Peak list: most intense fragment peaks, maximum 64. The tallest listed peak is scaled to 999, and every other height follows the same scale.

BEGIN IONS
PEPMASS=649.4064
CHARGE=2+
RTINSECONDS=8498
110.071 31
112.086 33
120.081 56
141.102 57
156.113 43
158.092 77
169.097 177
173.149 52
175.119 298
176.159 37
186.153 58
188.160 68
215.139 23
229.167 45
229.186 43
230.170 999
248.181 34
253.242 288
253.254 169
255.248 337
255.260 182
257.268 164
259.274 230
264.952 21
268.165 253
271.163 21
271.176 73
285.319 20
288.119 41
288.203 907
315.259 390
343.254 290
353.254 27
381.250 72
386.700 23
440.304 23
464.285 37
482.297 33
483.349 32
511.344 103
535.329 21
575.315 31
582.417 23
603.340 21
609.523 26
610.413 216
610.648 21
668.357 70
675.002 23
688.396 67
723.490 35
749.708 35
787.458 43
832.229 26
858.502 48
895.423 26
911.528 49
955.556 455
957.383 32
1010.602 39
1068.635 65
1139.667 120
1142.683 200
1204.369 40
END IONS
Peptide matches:
1. [+229.1629]-LPAVLTADLR (99%)
Precursor error: +1.1 ppm
Intensity explained: 63%
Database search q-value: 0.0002
Protein match: Electron transfer flavoprotein subunit beta (MGAL_10B014513, A0A8B6FWX7)
Order taken from the database: T6-D8
Fragment annotation:
175.119,y1
288.203,y2
575.315,y5
688.396,y6
858.502,y8
955.556,y9
343.254,b1
440.304,b2
511.344,b3
610.413,b4
723.490,b5
1010.602,b8
158.092,y1-17
271.176,y2-17
315.259,a1
483.349,a3
582.417,a4
141.102,internal PA-28
169.097,internal PA
215.139,internal LT
268.165,internal PAV
288.119,internal TAD
381.250,internal PAVL
482.297,internal PAVLT
112.086,R-17 immonium
230.170,tag ion

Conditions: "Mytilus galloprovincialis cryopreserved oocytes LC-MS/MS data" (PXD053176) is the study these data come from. In terms of species, the sample is from Mytilus galloprovincialis. Conditions of this sample: material: oocytes; multiplexed conditions: seawater control, DMSO 1.5 M, ethylene glycol 1.5 M, each cryoprotectant with flash freezing or monitored slow freezing; fraction: 6. The protease used was trypsin. Acquisition instrument: LTQ Orbitrap Elite.